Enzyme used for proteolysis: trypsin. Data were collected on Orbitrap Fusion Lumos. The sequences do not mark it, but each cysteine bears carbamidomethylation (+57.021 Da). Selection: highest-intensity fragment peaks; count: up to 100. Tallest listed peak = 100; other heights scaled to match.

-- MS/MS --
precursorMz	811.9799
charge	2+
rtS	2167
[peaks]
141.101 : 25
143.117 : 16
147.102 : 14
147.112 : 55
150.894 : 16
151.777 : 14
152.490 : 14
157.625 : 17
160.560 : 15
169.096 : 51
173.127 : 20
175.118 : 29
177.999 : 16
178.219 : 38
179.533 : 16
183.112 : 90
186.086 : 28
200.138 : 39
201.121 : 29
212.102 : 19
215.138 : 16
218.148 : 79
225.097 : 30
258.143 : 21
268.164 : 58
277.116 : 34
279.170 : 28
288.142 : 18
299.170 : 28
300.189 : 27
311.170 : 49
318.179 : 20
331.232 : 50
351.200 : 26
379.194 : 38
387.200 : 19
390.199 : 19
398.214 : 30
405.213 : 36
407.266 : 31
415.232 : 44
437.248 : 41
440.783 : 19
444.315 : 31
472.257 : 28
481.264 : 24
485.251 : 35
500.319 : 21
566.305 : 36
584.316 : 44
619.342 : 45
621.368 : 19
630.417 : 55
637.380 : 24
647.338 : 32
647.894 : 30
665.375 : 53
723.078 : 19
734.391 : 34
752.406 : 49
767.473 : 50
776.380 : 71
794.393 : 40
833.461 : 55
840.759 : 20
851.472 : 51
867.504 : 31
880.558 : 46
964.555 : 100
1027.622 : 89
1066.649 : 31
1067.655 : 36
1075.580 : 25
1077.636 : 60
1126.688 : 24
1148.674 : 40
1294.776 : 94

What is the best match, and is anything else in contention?
VTQPAVFLHSVILAK
Probability: 99%

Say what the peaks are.
147.112 = y1+ | 218.148 = y2+ | 331.232 = y3+ | 444.315 = y4+ | 630.417 = y6+ | 767.473 = y7+ | 880.558 = y8+ | 440.783 = y8++ | 1027.622 = y9+ | 1126.688 = y10+ | 1294.776 = y12+ | 647.894 = y12++ | 201.121 = b2+ | 200.138 = y2-H2O+ | 183.112 = b2-H2O+ | 311.170 = b3-H2O+ | 173.127 = a2+ | 268.164 = PAV internal | 300.189 = SVI internal | 318.179 = AVF internal | 398.214 = FLH internal | 415.232 = PAVF internal | 437.248 = LHSV internal | 485.251 = FLHS internal | 665.375 = PAVFLH internal

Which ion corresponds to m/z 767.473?
You are looking at y7+ at m/z 767.473, which corresponds to the last 7 residues (HSVILAK), charge 1+.

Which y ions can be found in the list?
y1, y2, y3, y4, y6, y7, y8, y9, y10 and y12.

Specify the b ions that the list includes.
b2.